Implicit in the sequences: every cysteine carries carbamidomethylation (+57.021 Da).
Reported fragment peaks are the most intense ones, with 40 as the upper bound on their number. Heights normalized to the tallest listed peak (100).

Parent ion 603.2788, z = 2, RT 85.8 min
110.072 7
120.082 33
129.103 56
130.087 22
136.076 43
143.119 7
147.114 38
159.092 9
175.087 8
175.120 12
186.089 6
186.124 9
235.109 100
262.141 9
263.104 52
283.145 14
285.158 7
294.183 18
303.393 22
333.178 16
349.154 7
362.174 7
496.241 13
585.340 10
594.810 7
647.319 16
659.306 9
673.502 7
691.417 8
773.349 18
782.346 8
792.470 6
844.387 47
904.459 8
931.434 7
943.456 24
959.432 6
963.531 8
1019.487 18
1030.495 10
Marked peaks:
235.109 → a(2)
129.103 → y(1)-H2O
263.104 → b(2)
844.387 → y(7)
136.076 → imm. Y
147.114 → y(1)
120.082 → imm. F
943.456 → y(8)
130.087 → y(1)-NH3
773.349 → y(6)
333.178 → y(3)
496.241 → y(4)
659.306 → y(5)
262.141 → y(2)
285.158 → VAN internal
349.154 → ANY internal
362.174 → b(3)
186.089 → AN internal
Peptide: DFVANYYADK [0.99]
Modified residues: none; Formula: C56H76N12O18; Theoretical neutral mass: 1204.5401 Da; Intensity explained: 69%; Cleavages seen: 8 of 9; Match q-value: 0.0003; Source protein: Cuticular protein 67B (Cpr67B, Q9VSY0); Organism: Drosophila melanogaster; Order taken from the database: D1-F2

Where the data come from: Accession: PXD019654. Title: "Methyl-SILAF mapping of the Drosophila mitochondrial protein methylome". The origin of the sample is Drosophila melanogaster. The protein sample was treated with trypsin for digestion. Note that fragmentation was by HCD.